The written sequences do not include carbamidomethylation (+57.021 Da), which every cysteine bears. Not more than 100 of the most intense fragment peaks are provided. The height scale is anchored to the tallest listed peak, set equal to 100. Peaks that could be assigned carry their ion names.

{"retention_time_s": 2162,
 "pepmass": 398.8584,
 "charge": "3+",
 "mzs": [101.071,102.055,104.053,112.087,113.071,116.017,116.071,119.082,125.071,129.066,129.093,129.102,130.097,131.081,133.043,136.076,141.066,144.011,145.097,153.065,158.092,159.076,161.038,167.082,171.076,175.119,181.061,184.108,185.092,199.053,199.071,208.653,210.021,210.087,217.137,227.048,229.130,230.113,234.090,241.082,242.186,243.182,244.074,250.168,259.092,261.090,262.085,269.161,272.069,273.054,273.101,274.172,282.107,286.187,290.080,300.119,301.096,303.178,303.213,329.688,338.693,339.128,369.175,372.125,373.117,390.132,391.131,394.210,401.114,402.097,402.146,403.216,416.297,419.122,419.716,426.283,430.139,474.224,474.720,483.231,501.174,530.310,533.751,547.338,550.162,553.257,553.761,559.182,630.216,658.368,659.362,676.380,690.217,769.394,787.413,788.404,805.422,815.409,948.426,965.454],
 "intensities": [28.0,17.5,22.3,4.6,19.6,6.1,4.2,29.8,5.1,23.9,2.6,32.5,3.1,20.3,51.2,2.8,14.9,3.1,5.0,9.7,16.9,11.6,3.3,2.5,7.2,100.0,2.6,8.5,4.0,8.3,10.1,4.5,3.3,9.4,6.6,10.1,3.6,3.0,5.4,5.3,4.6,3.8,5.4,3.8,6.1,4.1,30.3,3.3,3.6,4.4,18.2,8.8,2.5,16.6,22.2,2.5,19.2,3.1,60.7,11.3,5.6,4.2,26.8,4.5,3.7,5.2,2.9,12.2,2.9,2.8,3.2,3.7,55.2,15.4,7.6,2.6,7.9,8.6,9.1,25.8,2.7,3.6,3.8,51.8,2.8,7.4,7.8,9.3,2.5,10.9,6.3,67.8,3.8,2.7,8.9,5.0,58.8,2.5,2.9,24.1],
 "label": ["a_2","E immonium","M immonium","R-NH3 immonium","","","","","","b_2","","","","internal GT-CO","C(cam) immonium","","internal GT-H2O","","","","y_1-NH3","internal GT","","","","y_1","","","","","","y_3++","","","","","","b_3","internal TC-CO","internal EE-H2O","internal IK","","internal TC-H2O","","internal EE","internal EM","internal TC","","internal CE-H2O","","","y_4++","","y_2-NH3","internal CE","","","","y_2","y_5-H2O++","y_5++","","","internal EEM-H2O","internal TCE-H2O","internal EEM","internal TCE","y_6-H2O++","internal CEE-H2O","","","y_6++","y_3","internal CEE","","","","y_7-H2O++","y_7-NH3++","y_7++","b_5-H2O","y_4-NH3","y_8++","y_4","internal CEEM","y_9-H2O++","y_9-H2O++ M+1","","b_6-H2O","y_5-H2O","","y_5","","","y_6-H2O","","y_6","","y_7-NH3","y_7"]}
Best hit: AGTCEEMIKR (50%); alternatively AGTCEEMLKR (50%)

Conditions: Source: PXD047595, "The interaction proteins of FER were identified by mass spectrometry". Material from Arabidopsis thaliana was analysed. Enzyme used for proteolysis: trypsin. The instrument in this experiment was Q Exactive Plus; ions were fragmented by HCD.